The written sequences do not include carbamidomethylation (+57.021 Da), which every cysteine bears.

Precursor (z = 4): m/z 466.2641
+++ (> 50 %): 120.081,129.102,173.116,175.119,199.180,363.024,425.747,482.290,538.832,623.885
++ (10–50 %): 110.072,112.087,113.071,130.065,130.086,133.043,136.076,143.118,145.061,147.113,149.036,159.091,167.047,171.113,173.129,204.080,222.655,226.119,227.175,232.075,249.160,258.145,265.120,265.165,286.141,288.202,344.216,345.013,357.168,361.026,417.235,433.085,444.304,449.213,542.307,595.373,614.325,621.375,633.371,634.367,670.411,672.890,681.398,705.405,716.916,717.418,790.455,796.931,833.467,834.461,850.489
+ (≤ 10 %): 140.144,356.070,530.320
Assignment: LGVCAN(deam)GLLIYKDRLR
Estimated probability: 99%
Share of listed intensity explained: 53%; Bonds covered: 13 of 15; Source protein: Band 4.1-like protein 2 (EPB41L2, O43491); Protein positions: 421-436
Matched peaks: 112.087 [R-NH3 immonium] | 133.043 [C(cam) immonium] | 136.076 [Y immonium] | 143.118 [a2] | 171.113 [b2] | 175.119 [y1] | 199.180 [internal-LL-CO] | 204.080 [internal-CA-CO] | 222.655 [y3²⁺] | 227.175 [internal-LL] | 232.075 [internal-CA] | 286.141 [internal-N(deam)GL] | 288.202 [y2] | 344.216 [y5²⁺] | 417.235 [y6-NH3²⁺] | 425.747 [y6²⁺] | 444.304 [y3] | 482.290 [y7²⁺] | 530.320 [y8-NH3²⁺] | 538.832 [y8²⁺] | 542.307 [y4-NH3] | 595.373 [y9²⁺] | 623.885 [y10²⁺] | 672.890 [y11-NH3²⁺] | 681.398 [y11²⁺] | 716.916 [y12²⁺] | 717.418 [y12²⁺+i] | 796.931 [y13²⁺] | 833.467 [y6-NH3] | 850.489 [y6]

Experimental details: The sample comes from Homo sapiens. Sample conditions: material: primary fibroblasts; treatment: interleukin 1-beta; extract: cytoplasmic fraction; method: Q Exactive, data-dependent, label-free. Cleaved with trypsin. Fragmentation was carried out by HCD.